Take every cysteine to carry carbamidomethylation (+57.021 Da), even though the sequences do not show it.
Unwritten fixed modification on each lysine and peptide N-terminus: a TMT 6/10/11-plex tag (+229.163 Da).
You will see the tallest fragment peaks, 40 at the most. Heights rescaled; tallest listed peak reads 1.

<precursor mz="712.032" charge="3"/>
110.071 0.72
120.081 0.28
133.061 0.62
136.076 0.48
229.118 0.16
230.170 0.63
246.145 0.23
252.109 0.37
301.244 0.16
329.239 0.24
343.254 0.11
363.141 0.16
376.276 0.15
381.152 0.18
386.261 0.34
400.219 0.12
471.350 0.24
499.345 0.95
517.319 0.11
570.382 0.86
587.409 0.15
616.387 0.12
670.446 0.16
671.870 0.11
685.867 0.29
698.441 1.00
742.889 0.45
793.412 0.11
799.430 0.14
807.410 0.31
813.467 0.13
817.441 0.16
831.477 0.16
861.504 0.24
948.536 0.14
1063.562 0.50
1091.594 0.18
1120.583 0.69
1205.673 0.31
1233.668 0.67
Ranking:
#1 VGLAQYSDGLHNEFQLN, very high
Modified residues: only the fixed ones
Elemental formula: C92[13C]4H145N24[15N]O30
Monoisotopic mass: 2133.0694 Da
Explained intensity: 87%
Bonds covered: 15 of 16
Observed mass: 2133.074 Da
Order taken from the database: F14-Q15
Peak identities: 110.071 (H immonium) | 120.081 (F immonium) | 133.061 (y1) | 136.076 (Y immonium) | 229.118 (y2-NH3) | 230.170 (cleaved tag) | 246.145 (y2) | 252.109 (int HN) | 301.244 (a1) | 329.239 (b1) | 363.141 (int HNE-H2O) | 381.152 (int HNE) | 386.261 (b2) | 471.350 (a3) | 499.345 (b3) | 570.382 (b4) | 670.446 (a5) | 685.867 (b11(2+)) | 698.441 (b5) | 742.889 (b12(2+)) | 807.410 (b13(2+)) | 861.504 (b6) | 948.536 (b7) | 1063.562 (b8) | 1120.583 (b9) | 1205.673 (a10) | 1233.668 (b10)

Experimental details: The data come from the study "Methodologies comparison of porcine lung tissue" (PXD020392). Source organism: Sus scrofa domesticus. Recorded for this sample: material: lung tissue; tmt mix: control and hydrogen sulfide inhalation lung samples; fraction: fraction 4. Proteins were cut into peptides with trypsin. Instrument: Orbitrap Fusion Lumos, HCD.